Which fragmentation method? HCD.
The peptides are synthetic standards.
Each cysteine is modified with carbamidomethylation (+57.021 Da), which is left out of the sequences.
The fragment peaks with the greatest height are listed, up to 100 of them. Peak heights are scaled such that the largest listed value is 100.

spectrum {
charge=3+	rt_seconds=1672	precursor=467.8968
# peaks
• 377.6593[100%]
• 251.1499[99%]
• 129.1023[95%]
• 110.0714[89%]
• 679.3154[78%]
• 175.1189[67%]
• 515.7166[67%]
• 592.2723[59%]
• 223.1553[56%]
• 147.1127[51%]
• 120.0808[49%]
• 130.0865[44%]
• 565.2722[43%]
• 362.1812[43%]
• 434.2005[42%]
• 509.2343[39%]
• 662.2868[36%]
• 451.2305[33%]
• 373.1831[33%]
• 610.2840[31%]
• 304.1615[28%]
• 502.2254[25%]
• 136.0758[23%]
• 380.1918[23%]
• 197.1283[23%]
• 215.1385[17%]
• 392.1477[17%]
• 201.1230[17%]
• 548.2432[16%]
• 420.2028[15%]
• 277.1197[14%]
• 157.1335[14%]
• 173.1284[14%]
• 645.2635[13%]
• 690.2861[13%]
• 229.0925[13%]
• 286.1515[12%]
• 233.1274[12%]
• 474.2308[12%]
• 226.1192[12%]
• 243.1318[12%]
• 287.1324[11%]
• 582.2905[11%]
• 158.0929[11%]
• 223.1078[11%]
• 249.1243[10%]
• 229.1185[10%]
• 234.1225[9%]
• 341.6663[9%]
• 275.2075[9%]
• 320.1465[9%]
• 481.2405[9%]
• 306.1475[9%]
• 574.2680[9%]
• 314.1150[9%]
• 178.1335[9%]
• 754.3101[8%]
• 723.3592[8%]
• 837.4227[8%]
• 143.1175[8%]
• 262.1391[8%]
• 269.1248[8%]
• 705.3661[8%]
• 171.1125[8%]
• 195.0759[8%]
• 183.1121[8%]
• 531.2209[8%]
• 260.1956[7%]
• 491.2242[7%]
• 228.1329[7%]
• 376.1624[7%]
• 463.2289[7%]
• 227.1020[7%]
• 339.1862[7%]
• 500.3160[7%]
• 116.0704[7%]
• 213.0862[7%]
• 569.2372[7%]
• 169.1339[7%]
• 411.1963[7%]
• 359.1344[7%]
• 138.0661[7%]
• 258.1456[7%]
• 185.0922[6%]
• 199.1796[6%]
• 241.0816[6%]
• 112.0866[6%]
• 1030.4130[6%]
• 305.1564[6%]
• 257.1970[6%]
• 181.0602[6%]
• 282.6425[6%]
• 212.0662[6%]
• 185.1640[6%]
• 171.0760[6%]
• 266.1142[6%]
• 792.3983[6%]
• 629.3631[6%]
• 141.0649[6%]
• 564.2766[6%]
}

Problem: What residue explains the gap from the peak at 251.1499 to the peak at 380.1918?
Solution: Difference 129.0419, in line with glutamate (E) (residue mass 129.0426).

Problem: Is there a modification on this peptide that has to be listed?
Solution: No, there is none to report.

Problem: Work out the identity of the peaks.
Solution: {"y1 +R": 175.1189, "y2 +E": 304.1615, "y3 +F": 451.2305, "y3 2+": 226.1192, "y4 +N": 565.2722, "y5 +N": 679.3154, "y6 +I": 792.3983, "b2 +HL": 251.1499, "b3 +E": 380.1918, "b4 +E": 509.2343, "b5 +T": 610.2840, "b6 +I": 723.3592, "y1-NH3": 158.0929, "y2-H2O": 286.1515, "y2-NH3": 287.1324, "y3-NH3": 434.2005, "y4-NH3": 548.2432, "y5-NH3": 662.2868, "b4-H2O": 491.2242, "b5-H2O": 592.2723, "a2": 223.1553, "a4": 481.2405, "a5": 582.2905, "int TI-H2O": 197.1283, "int TI": 215.1385, "int IN": 228.1329, "int NN": 229.0925, "int LE": 243.1318, "int FE-CO": 249.1243, "int FE": 277.1197, "int NNF": 376.1624, "immonium H": 110.0714, "immonium R-NH3": 112.0866, "immonium F": 120.0808}

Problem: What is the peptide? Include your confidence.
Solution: HLEETINNFER (confident)

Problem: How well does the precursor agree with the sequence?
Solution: Compared with the calculated m/z (467.8968), the error amounts to +0.1 ppm.

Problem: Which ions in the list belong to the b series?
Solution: b2, b3, b4, b5 and b6.

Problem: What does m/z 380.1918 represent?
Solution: Ion b3 is the peak at m/z 380.1918: the first 3 residues (HLE), charge 1+.

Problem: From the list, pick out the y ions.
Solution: y1, y2, y3, y4, y5 and y6.